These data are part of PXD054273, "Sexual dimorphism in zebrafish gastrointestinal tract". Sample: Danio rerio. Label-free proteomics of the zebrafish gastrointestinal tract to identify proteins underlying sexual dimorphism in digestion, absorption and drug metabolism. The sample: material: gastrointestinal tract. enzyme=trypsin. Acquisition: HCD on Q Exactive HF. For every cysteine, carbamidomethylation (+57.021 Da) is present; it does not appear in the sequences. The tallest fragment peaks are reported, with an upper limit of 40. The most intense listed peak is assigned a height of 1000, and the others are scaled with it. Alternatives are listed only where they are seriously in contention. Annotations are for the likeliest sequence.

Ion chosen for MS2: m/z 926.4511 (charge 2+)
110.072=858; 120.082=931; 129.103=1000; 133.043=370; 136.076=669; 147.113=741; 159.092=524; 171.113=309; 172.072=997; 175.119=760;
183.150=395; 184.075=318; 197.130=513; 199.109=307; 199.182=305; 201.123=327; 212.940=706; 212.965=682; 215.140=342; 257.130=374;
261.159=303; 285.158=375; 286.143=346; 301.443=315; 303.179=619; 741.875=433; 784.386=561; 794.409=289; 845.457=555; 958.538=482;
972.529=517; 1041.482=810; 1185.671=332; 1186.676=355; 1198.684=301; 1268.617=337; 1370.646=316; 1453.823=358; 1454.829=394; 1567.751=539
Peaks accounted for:
147.113,y1
1041.482,y8
1268.617,y10
1567.751,y13
784.386,y13(2+)
172.072,b2
285.158,b3
129.103,y1-H2O
794.409,b8-NH3
120.082,F immonium
159.092,W immonium
Assignment: GNLPTTNIMEFVDSWK (very likely, 85%)
Modifications: none; Formula: C83H126N20O26S; Calculated monoisotopic mass: 1850.8873 Da; Mass error: +0.2 ppm; Bonds covered: 5 of 15; From protein: Mucin-5B (muc2.1, A0AC58IXE6); Position in protein: 1007-1022; Termini: one end was not made by the enzyme